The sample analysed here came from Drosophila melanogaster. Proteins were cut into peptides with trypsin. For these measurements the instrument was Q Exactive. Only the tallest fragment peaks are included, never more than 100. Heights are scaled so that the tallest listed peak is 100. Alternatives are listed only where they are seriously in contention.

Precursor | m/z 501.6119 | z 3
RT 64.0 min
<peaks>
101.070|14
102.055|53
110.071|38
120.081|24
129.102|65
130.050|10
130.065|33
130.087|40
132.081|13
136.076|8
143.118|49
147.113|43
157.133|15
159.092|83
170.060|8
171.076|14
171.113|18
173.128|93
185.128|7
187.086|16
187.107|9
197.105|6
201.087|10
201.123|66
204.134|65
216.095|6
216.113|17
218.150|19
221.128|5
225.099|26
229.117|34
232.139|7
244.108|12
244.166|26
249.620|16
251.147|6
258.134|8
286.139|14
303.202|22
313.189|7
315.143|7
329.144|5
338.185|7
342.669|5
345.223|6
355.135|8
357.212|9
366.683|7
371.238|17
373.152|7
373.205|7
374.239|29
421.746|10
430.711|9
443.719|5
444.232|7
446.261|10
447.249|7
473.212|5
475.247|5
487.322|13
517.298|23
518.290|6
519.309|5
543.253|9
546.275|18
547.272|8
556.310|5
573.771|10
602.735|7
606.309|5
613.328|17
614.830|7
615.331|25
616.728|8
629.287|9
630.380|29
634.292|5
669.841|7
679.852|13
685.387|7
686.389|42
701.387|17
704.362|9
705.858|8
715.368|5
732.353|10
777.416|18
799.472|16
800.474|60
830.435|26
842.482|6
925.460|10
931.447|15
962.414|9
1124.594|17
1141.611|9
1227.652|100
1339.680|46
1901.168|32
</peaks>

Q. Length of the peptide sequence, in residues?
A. The peptide is 14 residues long.

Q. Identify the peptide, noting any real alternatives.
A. DKLAQGLM(ox)LAVEAK
Confidence: 0.98
Alternatives: none found

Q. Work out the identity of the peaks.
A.
- 101.07: imm. Q
- 102.06: imm. E
- 129.10: y_1-H2O
- 130.09: y_1-NH3
- 147.11: y_1
- 201.12: y_2-NH3
- 218.15: y_2
- 357.21: b_3
- 446.26: y_4
- 517.30: y_5
- 556.31: b_5
- 613.33: b_6
- 630.38: y_6
- 777.42: y_7
- 1339.68: b_13-NH3

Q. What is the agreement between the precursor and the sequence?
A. The calculated m/z comes out at 501.6131, for an error of -2.4 ppm.

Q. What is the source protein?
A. GH26960p (Porin2, Q9VKP2), residues 90 to 103.

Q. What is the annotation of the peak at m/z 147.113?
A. m/z 147.113, ion y_1, the last residue (K), charge 1+.

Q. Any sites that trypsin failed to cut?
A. No cut occurred after K2, so the count is 1.